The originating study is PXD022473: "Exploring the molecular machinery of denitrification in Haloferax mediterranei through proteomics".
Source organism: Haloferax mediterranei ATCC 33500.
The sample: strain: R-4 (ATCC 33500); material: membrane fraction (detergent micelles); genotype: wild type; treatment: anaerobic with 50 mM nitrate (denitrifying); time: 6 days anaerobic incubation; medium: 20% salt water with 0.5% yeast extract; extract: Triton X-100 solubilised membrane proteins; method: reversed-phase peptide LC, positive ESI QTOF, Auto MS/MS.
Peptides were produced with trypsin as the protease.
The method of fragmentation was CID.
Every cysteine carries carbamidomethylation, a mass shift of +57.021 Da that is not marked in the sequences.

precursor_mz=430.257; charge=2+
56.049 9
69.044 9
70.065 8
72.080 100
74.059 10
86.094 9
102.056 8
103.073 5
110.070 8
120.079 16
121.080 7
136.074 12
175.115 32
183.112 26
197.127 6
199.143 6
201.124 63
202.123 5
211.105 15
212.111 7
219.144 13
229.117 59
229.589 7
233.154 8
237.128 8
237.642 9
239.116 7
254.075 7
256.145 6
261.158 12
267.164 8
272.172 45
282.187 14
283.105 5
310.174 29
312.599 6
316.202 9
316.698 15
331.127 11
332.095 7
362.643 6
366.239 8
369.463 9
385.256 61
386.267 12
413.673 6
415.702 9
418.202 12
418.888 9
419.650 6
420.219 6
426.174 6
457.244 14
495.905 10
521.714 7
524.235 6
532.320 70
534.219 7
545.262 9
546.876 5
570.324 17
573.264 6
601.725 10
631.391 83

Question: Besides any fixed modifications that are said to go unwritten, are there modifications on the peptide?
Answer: Modifications to report: none.

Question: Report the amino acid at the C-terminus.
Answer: Arginine, i.e. R.

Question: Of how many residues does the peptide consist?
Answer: Number of residues: 7.

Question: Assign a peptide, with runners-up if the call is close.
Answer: EVVFLPR
Est. probability: 0.98

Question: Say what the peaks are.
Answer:
imm V	72.08
y5	631.39
y4	532.32
a2	201.12
y3	385.26
b2	229.12
y2	272.17
y1	175.12
b3-H2O	310.17
b5-H2O	570.32
imm F	120.08
b2-H2O	211.11
b4-H2O	457.24
internal FL	261.16
imm L/I	86.09
y5^2	316.20
imm P	70.07
a1	102.06
internal VV	199.14